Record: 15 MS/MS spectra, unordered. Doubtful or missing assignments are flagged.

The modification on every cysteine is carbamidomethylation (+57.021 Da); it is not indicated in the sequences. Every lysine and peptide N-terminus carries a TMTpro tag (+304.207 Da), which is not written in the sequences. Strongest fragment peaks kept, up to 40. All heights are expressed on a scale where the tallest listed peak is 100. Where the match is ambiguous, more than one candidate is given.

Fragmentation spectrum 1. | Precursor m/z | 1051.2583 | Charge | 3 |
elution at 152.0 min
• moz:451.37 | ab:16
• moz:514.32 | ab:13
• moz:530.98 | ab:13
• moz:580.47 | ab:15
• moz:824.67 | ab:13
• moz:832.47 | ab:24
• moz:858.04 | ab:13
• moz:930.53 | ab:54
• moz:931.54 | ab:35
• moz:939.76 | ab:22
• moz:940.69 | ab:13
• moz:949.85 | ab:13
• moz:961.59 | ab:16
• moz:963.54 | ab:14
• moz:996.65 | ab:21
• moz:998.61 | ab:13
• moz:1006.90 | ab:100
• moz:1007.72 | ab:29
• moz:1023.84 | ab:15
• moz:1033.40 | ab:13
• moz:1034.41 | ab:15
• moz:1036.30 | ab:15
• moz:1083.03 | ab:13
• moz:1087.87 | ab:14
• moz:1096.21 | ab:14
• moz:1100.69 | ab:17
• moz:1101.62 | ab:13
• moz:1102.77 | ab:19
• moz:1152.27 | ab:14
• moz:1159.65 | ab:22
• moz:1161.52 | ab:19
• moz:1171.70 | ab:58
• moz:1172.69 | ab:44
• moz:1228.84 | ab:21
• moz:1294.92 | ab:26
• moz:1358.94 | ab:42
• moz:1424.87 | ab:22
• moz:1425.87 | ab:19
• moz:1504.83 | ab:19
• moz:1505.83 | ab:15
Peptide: LVPLYAVVSEEPIYIVTEFM[Oxidation]SK
Est. probability: 0.90
Competing matches: none
Modifications: oxidation on M20; Formula: C136[13C]14H237N25[15N]4O41S; Precursor neutral mass: 3150.753 Da
Marked peaks: y1 (451.37), y4 (832.47), y7 (1161.52), y11++ (824.67), b7++ (530.98), b8 (1159.65), b8++ (580.47), b11 (1504.83), b13++ (858.04), b14++ (939.76), y21-H2O++ (1358.94), b9-H2O (1228.84), b14-H2O++ (930.53), b6 or y5 (961.59), y16++ or b17++ (1096.21), b11 iso1 (1505.83)

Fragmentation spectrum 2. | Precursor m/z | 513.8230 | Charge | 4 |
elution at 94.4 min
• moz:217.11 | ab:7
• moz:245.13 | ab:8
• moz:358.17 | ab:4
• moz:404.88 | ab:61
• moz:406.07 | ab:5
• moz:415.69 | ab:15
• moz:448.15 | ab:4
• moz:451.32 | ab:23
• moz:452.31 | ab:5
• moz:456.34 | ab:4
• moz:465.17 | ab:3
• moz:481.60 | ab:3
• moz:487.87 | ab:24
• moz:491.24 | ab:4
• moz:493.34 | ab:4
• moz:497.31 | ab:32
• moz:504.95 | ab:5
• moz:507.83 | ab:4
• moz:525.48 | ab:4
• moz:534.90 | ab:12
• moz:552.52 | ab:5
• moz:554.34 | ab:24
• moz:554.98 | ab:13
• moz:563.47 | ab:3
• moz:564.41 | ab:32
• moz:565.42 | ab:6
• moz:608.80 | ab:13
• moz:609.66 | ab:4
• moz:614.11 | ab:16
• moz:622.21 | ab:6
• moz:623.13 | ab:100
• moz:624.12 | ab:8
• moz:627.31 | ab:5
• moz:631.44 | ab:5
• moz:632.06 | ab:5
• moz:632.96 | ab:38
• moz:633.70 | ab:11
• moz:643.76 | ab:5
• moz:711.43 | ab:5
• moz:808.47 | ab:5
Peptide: KLAADHPFLK
Est. probability: 0.99
Competing matches: none
Modifications: only the fixed ones; Formula: C78[13C]21H161N17[15N]6O22; Precursor neutral mass: 2051.263 Da
Marked peaks: y1 (451.32), y2 (564.41), y3 (711.43), y4 (808.47), y4++ (404.88), b5++ (554.34), b6++ (623.13), b6+++ (415.69), b9+++ (534.90), b4-H2O++ (487.87), b6-H2O++ (614.11), b8+++ or b4++ (497.31), y1 iso1 (452.31), y2 iso1 (565.42)

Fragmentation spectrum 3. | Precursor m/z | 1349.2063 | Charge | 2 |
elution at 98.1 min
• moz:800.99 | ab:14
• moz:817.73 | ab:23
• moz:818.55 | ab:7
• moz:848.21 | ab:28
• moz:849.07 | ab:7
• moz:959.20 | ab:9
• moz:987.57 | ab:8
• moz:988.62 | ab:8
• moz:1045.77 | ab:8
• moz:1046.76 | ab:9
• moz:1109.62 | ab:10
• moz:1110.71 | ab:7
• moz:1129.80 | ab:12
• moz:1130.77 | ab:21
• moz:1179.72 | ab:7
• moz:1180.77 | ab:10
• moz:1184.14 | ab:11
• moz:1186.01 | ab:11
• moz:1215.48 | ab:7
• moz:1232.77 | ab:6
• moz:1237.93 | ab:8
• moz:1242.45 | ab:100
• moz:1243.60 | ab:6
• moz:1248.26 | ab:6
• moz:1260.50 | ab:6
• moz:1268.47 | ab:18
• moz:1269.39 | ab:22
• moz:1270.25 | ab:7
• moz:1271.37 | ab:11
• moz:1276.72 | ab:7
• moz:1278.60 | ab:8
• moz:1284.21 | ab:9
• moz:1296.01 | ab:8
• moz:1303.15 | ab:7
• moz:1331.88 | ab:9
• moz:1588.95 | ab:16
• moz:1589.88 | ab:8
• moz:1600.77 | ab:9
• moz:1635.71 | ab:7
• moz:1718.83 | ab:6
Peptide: QAQQERDELADEIANSSGK
Est. probability: 0.60
Competing matches: another sequence or form (prob. 0.40)
Precursor neutral mass: 2696.398 Da
Marked peaks: y8 (1109.62), y10 (1296.01), b6 (1045.77), b11 (1588.95), y8 iso1 (1110.71), b11 iso1 (1589.88)

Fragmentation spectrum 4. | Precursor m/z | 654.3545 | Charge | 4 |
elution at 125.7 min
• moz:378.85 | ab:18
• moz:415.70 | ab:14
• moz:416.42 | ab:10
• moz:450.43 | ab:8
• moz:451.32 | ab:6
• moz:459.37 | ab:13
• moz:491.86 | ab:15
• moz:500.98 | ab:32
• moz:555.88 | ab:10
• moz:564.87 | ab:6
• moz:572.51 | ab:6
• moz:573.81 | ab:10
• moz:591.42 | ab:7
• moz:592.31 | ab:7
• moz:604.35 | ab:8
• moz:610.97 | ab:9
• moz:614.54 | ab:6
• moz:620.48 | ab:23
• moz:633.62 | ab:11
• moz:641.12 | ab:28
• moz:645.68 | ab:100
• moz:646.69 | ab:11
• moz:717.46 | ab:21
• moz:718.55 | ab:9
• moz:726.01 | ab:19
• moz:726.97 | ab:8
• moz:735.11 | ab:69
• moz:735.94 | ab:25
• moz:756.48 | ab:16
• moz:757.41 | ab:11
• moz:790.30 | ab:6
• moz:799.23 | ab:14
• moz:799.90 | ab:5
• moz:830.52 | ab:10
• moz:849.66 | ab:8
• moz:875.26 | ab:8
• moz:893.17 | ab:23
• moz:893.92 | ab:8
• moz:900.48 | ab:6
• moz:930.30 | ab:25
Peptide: ADLLLSTQPGREEGSPLELER
Est. probability: 0.90
Competing matches: none
Modifications: only the fixed ones; Formula: C106[13C]7H189N29[15N]2O39; Precursor neutral mass: 2613.389 Da
Marked peaks: y6 (756.48), y6++ (378.85), y8 (900.48), y13++ (735.11), y14++ (799.23), y16++ (893.17), y17+++ (633.62), b3 (604.35), b4 (717.46), b5 (830.52), b15++ (930.30), b4 iso1 (718.55)

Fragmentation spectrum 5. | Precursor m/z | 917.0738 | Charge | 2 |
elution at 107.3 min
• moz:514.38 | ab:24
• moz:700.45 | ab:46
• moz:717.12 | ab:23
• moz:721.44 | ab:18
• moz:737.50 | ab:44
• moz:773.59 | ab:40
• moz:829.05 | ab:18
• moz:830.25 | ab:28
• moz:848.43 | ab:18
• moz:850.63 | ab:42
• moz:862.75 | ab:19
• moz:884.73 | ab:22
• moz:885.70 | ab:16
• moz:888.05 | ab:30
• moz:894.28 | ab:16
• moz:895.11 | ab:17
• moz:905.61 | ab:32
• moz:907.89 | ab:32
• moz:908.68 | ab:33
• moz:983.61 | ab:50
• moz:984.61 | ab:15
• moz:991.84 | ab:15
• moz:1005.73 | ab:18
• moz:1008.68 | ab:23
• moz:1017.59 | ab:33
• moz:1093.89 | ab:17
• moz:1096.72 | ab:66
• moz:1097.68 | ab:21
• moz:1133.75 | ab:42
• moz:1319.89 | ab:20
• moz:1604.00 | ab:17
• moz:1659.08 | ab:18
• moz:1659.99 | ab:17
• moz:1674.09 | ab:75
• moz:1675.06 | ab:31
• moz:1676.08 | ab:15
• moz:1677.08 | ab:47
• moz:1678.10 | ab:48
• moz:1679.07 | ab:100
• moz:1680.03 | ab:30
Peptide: KLGPEGELLIR
Est. probability: 0.99
Competing matches: none
Modifications: only the fixed ones; Formula: C71[13C]14H147N17[15N]4O22; Precursor neutral mass: 1832.133 Da
Marked peaks: y4 (514.38), y6 (700.45), y9 (983.61), y10 (1096.72), b1 (737.50), b2 (850.63), b5 (1133.75), b7 (1319.89), b8++ (717.12), b9++ (773.59), b10 (1659.08), b10++ (830.25), precursor-H2O++ (907.89), y9 iso1 (984.61), y10 iso1 (1097.68), b10 iso1 (1659.99)

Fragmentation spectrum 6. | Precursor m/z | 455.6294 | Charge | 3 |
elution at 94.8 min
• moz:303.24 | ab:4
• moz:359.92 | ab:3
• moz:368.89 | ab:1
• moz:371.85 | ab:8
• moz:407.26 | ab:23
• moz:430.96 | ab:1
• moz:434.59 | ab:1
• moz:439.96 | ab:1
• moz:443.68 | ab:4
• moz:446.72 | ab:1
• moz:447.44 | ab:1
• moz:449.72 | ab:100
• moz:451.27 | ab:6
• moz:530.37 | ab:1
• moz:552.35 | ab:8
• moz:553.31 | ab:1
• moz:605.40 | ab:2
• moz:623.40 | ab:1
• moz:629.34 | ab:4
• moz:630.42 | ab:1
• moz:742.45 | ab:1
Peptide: GPAVLATK
Est. probability: 0.99
Competing matches: none
Modifications: only the fixed ones; Formula: C50[13C]14H111N11[15N]4O16; Precursor neutral mass: 1363.866 Da
Marked peaks: y1 (451.27), y2 (552.35), b4 (629.34), b5 (742.45), b5++ (371.85), b6++ (407.26), y4-H2O++ (359.92), precursor-H2O+++ (449.72), y2 iso1 (553.31), b4 iso1 (630.42)

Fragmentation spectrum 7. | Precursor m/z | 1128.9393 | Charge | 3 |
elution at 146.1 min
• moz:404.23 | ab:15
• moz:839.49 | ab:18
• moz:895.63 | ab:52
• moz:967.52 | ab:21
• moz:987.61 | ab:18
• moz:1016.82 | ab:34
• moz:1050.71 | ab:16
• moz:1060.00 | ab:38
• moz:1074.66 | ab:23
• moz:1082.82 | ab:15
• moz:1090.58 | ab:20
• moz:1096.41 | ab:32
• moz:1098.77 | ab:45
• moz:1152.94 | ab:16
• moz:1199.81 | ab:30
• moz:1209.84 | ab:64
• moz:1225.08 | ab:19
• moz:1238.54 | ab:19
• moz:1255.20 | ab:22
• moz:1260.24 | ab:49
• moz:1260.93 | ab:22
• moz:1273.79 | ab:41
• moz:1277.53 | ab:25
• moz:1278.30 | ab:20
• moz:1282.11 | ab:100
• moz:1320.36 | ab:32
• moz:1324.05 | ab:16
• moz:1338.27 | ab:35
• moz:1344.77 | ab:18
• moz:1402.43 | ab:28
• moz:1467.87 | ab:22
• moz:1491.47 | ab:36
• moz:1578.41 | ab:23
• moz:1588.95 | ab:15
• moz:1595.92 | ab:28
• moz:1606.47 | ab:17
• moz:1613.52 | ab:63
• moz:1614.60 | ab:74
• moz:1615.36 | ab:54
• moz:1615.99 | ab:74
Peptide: VTQILQSPAFREDLECLIQEQMK
Est. probability: 0.99
Competing matches: none
Modifications: only the fixed ones; Formula: C136[13C]14H248N34[15N]4O45S2; Precursor neutral mass: 3383.796 Da
Marked peaks: y4 (839.49), y5 (967.52), y10 (1595.92), y17++ (1199.81), y19++ (1320.36), y22++ (1491.47), b1 (404.23), b6 (987.61), b7 (1074.66), b13++ (895.63), b15++ (1016.82), b16++ (1096.41), b17++ (1152.94), b18++ (1209.84), b19++ (1273.79), b20++ (1338.27), b21++ (1402.43), b22++ (1467.87)

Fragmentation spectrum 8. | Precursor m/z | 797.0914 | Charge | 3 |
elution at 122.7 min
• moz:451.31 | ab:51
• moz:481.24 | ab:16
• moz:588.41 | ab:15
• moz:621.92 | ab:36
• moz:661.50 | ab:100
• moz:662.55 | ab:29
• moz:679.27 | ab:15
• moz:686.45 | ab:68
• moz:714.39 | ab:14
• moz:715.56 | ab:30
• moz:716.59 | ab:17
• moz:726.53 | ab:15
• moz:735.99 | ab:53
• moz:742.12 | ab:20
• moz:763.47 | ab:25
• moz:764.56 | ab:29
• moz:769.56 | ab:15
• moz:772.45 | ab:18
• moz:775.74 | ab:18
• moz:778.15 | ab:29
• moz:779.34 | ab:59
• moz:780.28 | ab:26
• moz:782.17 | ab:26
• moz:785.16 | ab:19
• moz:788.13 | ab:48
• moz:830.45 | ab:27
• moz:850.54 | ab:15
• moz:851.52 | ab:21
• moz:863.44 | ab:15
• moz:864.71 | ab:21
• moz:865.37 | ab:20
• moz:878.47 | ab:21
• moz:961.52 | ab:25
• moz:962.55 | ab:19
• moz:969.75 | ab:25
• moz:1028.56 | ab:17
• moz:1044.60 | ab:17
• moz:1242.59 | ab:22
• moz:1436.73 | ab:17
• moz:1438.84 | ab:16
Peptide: TACYDIDVEVEEPLK
Est. probability: 0.90
Competing matches: none
Modifications: only the fixed ones; Formula: C93[13C]14H171N19[15N]4O35S; Precursor neutral mass: 2388.252 Da
Marked peaks: y1 (451.31), y3 (661.50), b6 (1028.56), b8 (1242.59), b8++ (621.92), b9++ (686.45), b10++ (735.99), b12++ (864.71), y4-H2O or a4 (772.45), y3 iso1 (662.55)

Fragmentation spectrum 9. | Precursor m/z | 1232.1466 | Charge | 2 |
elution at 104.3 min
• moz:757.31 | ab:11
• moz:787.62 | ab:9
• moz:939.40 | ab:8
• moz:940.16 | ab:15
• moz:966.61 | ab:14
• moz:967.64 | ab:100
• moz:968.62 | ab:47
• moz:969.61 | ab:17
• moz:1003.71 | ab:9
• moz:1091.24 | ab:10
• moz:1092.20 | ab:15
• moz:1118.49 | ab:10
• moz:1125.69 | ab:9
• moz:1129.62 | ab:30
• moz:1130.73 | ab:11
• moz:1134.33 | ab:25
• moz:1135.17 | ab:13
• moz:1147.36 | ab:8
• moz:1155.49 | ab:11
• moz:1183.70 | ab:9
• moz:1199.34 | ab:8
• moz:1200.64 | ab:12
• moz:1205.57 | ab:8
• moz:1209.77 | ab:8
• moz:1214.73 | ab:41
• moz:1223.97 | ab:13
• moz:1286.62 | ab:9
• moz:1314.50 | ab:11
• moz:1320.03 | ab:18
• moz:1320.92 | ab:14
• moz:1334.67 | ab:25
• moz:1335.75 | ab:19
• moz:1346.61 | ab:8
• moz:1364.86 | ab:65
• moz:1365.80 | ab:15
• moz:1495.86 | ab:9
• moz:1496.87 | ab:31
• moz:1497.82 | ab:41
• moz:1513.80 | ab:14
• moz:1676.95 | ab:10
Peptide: GFYDKDSSGWSSSK
Est. probability: 0.60
Competing matches: another sequence or form (prob. 0.40)
Precursor neutral mass: 2462.279 Da
Marked peaks: y8 (1129.62), y10 (1676.95), b4 (787.62), b6 (1334.67), precursor-NH3++ (1223.97), y8 iso1 (1130.73), b6 iso1 (1335.75)

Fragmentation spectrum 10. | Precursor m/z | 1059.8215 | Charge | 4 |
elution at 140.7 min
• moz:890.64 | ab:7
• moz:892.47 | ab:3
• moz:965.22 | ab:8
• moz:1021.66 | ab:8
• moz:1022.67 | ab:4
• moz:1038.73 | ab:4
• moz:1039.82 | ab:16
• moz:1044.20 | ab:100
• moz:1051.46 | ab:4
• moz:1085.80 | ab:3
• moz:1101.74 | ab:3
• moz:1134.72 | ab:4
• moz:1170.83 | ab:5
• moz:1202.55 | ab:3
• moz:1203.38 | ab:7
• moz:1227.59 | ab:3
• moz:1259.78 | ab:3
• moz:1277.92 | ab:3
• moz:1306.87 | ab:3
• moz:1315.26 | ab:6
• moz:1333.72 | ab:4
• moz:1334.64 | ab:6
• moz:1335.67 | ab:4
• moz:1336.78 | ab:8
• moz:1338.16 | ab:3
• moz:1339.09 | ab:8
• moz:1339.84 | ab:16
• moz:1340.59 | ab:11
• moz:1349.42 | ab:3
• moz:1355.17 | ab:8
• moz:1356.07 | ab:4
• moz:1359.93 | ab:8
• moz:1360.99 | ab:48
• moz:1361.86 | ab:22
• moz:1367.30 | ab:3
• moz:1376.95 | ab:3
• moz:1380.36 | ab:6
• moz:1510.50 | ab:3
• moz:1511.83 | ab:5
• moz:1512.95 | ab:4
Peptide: TMQNLEIELQSQLSM[Oxidation]KASLENSLEETKGR
Est. probability: 0.90
Competing matches: none
Modifications: oxidation on M15; Formula: C161[13C]21H310N42[15N]6O61S2; Precursor neutral mass: 4235.257 Da
Marked peaks: y14++ (1085.80), b5 (892.47), b6 (1021.66), b7 (1134.72), b28+++ (1355.17), b6 iso1 (1022.67)

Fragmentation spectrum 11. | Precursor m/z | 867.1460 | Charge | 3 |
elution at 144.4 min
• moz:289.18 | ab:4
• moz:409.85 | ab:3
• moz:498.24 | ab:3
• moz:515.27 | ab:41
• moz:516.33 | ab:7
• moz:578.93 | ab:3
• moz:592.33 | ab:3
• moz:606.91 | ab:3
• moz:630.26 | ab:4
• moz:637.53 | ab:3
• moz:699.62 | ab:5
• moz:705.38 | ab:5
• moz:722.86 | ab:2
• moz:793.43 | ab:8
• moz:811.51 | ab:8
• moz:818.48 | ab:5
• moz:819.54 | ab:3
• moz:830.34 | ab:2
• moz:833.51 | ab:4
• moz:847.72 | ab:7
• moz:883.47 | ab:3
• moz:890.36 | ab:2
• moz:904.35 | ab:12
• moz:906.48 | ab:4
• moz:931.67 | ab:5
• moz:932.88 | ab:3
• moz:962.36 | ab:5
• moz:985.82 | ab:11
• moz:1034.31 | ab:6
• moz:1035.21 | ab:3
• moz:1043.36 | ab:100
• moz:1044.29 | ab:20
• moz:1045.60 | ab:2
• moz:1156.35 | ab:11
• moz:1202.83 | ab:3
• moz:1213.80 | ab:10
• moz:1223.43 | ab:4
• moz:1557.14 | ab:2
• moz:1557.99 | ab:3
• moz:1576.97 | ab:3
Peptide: GTELLLGVDALGLHIYDPENR
Est. probability: 0.99
Competing matches: none
Modifications: only the fixed ones; Formula: C110[13C]7H188N28[15N]2O36; Precursor neutral mass: 2598.416 Da
Marked peaks: y2 (289.18), y4 (515.27), y5 (630.26), y6 (793.43), y7 (906.48), y9++ (578.93), y12++ (699.62), b3 (592.33), b4 (705.38), b5 (818.48), b6 (931.67), b9 (1202.83), b10++ (637.53), b14++ (847.72), b15++ (904.35), b16++ (985.82), b19++ (1156.35), y4-NH3 (498.24), b17++ or y8 (1043.36), y4 iso1 (516.33), b5 iso1 (819.54)

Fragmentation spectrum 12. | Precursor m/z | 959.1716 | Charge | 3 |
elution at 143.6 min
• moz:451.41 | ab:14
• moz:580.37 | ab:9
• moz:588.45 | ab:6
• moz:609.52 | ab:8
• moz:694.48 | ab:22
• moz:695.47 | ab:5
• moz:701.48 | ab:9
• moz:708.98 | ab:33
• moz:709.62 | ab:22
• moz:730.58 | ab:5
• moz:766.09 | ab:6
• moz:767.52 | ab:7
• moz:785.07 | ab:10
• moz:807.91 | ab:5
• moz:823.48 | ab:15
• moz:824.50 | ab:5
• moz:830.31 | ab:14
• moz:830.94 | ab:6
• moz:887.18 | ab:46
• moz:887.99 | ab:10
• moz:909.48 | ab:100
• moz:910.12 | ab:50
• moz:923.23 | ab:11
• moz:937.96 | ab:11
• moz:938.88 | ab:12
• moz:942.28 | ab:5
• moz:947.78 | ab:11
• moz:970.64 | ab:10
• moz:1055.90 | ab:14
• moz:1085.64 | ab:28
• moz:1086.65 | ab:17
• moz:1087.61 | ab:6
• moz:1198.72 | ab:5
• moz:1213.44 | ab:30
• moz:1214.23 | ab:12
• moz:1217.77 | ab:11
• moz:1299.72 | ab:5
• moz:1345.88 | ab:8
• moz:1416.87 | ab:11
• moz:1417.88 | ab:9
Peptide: VALLEQQMQACTLDFENEK
Est. probability: 0.99
Competing matches: none
Modifications: only the fixed ones; Formula: C112[13C]14H205N27[15N]4O40S2; Precursor neutral mass: 2874.493 Da
Marked peaks: y1 (451.41), y2 (580.37), y3 (694.48), y4 (823.48), y5 (970.64), y6 (1085.64), y7 (1198.72), y8 (1299.72), y9++ (730.58), y10++ (766.09), b3 (588.45), b4 (701.48), b8 (1217.77), b8++ (609.52), b9 (1345.88), b10 (1416.87), b10++ (708.98), b18++ (1213.44), b13-H2O++ (887.18), y3 iso1 (695.47), y4 iso1 (824.50), b10 iso1 (1417.88)

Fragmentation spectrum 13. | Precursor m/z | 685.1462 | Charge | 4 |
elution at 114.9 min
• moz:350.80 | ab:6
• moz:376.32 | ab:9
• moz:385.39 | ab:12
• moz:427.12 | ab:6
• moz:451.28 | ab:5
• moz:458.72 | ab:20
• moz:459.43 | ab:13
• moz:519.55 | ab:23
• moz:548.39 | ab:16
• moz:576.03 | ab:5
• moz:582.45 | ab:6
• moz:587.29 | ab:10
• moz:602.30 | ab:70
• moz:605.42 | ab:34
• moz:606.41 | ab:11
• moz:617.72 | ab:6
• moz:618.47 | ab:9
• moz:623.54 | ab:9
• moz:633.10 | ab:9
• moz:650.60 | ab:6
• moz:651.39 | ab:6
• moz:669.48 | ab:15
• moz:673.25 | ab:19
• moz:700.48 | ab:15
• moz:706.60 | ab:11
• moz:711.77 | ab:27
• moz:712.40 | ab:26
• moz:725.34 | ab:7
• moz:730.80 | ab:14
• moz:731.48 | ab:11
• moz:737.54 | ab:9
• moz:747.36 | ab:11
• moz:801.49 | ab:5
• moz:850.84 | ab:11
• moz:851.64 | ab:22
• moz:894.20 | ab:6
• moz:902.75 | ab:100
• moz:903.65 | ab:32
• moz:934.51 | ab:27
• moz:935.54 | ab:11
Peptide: APNISM[Oxidation]PDVDLNLKGPK
Est. probability: 0.99
Competing matches: none
Modifications: oxidation on M6; Formula: C103[13C]21H208N24[15N]6O35S; Precursor neutral mass: 2736.556 Da
Marked peaks: y1 (451.28), y2 (548.39), y3 (605.42), y4++ (519.55), y5++ (576.03), y6++ (633.10), y8++ (747.36), y11++ (902.75), y11+++ (602.30), b1 (376.32), b3 (587.29), b4 (700.48), b4++ (350.80), b6 (934.51), b9++ (623.54), b11++ (737.54), b13++ (850.84), y3 iso1 (606.41), b6 iso1 (935.54)

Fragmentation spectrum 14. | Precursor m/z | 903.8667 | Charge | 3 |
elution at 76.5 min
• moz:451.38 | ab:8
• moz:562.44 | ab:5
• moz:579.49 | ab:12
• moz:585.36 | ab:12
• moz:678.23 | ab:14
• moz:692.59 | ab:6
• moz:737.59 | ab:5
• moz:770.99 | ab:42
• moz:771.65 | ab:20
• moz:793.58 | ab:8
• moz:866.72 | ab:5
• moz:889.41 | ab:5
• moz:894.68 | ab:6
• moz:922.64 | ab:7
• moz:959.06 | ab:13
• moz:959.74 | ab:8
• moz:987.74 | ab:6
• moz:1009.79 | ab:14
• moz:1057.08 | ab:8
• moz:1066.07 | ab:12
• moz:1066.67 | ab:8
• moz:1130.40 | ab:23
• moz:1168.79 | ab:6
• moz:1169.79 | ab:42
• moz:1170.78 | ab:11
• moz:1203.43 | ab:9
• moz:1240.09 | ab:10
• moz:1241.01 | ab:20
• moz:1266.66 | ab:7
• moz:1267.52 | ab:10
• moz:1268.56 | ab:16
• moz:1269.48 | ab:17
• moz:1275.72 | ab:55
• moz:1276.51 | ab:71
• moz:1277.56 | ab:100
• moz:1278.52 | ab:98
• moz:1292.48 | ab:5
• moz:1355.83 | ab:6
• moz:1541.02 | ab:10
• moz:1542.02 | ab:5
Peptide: KETSDGEKETIQK
Est. probability: 0.99
Competing matches: none
Modifications: only the fixed ones; Formula: C93[13C]28H205N21[15N]8O38; Precursor neutral mass: 2708.578 Da
Marked peaks: y1 (451.38), y2 (579.49), y3 (692.59), y4 (793.58), y6++ (678.23), y8 (1541.02), y8++ (770.99), b1 (737.59), b2 (866.72), b5 (1169.79), b5++ (585.36), b7 (1355.83), b8++ (894.68), b9++ (959.06), b10++ (1009.79), b11++ (1066.07), b12++ (1130.40), y2-NH3 (562.44), b5 iso1 (1170.78), y8 iso1 (1542.02)

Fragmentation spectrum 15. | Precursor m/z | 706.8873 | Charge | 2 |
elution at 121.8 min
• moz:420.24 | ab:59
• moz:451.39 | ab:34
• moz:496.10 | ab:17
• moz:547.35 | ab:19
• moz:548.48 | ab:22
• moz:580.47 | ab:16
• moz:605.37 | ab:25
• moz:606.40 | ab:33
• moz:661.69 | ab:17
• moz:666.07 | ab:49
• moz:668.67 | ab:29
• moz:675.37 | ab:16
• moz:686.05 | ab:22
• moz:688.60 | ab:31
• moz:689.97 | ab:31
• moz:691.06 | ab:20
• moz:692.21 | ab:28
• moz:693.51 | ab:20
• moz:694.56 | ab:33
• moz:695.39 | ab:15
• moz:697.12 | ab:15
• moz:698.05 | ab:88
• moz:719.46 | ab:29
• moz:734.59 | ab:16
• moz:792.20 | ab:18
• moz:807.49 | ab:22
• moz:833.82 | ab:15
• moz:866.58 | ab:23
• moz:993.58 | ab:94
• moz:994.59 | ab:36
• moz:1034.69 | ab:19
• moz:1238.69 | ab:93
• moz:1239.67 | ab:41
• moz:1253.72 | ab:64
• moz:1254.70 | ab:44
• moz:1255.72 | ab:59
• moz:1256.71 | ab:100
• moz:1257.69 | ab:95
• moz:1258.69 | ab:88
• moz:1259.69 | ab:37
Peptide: DSVLFSVADR
Est. probability: 0.99
Competing matches: none
Modifications: only the fixed ones; Formula: C56[13C]7H102N14[15N]2O20; Precursor neutral mass: 1411.760 Da
Marked peaks: y5 (547.35), y6 (694.56), y7 (807.49), y9 (993.58), b1 (420.24), b3 (606.40), b4 (719.46), b5 (866.58), b9 (1238.69), b7-H2O (1034.69), precursor-H2O++ (698.05), y6 iso1 (695.39), y9 iso1 (994.59), b9 iso1 (1239.67)

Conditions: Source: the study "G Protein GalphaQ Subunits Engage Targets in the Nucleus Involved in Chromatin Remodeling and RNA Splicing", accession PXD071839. Biological source: Homo sapiens. Biotin labeling (500 µM, 1 h), streptavidin pulldown, on-bead trypsin digestion, TMT10plex labeling, high-pH reversed-phase fractionation into 8 fractions; nano-LC C18 on Orbitrap Fusion with multinotch SPS-MS3; Proteome Discoverer 2.4. The peptides come from proteins digested with trypsin. The fragmentation method was CID, and the measurements were made on Orbitrap Fusion. Expect fragment mass errors of up to 0.5 m/z.